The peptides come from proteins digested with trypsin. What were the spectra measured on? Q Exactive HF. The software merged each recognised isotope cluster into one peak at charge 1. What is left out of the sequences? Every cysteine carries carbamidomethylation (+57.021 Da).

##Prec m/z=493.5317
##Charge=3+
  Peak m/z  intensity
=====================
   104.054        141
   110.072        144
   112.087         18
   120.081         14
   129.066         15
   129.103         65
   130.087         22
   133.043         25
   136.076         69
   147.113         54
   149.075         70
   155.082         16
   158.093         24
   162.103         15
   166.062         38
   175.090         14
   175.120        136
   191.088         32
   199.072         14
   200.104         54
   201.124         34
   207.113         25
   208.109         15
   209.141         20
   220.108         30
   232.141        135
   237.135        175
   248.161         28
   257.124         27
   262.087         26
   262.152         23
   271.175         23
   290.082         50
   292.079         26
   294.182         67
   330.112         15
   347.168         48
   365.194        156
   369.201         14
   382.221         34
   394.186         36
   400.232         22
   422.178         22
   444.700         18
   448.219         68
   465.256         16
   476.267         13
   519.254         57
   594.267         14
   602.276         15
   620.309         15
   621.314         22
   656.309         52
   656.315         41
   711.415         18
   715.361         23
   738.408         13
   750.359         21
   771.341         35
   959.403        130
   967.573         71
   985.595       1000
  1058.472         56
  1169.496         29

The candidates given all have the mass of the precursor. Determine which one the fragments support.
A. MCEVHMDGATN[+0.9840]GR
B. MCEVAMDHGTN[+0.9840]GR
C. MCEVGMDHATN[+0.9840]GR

(C)

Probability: 0.99
Fragment assignments: 104.054 [M immonium] | 110.072 [H immonium] | 112.087 [R-NH3 immonium] | 133.043 [C(cam) immonium] | 158.093 [y(1)-NH3] | 175.120 [y(1)] | 232.141 [y(2)] | 292.079 [b(2)] | 347.168 [y(3)] | 448.219 [y(4)] | 519.254 [y(5)] | 594.267 [y(11)(2+)] | 656.309 [y(6)] | 771.341 [y(7)] | 959.403 [y(9)] | 1058.472 [y(10)] | 1169.496 [y(11)-H2O]